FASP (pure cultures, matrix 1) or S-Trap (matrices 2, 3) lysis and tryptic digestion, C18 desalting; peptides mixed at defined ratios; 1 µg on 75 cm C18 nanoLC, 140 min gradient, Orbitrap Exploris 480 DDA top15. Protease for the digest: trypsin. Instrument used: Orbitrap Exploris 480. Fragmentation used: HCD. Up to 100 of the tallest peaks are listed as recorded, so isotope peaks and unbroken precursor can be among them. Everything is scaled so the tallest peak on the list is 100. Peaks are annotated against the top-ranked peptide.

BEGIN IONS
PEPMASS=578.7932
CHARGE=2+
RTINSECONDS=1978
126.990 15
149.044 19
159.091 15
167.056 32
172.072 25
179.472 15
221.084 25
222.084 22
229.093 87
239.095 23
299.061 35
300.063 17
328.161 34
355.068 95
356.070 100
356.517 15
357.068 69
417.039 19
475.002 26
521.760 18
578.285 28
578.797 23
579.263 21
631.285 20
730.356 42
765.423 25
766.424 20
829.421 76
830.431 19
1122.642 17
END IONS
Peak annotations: 631.29 y5, 730.36 y6 +V, 829.42 y7 +V, 172.07 b2 +NG, 229.09 b3 +G, 328.16 b4 +V, 765.42 y7-CH4SO, 766.42 y7-CH4SO iso1, 830.43 y7 iso1
Proposed peptide: NGGVVVM(+15.99)HEAK (firm)
Mods: oxidation on M7
Molecular formula: C48H81N15O16S
Calculated mass: 1155.5706 Da
Order not shown by the fragments: N1-G2, M7-K11